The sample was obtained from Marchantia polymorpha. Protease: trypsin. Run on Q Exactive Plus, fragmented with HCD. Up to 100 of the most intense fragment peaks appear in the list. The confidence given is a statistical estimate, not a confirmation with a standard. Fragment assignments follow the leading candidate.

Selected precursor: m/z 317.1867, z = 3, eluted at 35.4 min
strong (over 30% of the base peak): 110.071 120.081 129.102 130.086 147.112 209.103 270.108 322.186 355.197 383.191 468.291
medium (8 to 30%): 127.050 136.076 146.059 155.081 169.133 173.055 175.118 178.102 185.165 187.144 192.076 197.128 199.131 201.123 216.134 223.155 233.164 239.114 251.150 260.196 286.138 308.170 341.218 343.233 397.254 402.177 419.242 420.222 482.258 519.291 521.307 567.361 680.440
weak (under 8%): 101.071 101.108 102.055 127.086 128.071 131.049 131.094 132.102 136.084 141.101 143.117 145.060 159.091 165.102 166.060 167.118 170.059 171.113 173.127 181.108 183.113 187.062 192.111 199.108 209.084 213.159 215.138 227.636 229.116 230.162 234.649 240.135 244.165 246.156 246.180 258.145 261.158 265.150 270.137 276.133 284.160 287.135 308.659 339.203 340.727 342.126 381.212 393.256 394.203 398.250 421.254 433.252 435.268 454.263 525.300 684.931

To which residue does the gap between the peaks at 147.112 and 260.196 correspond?
Gap of 113.084 observed, consistent with residue mass 113.084 for leucine or isoleucine (L/I).

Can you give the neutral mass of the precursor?
Mass (neutral) 948.538 Da, computed as (m/z − 1.00728) × 3.

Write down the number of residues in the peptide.
The peptide is 9 residues long.

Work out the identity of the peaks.
101.108 is imm K, 110.071 is imm H, 127.086 is a2, 129.102 is y1-H2O, 130.086 is y1-NH3, 147.112 is y1, 155.081 is b2, 199.131 is y3++, 234.649 is y4++, 260.196 is y2, 270.108 is b3, 286.138 is internal-GDL, 308.170 is internal-VAH, 322.186 is internal-AHI, 340.727 is y6++, 355.197 is a4, 383.191 is b4, 397.254 is y3, 421.254 is internal-LVAH, 454.263 is a5, 468.291 is y4, 482.258 is b5, 567.361 is y5, 680.440 is y6

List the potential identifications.
PGDLVAHIK 0.99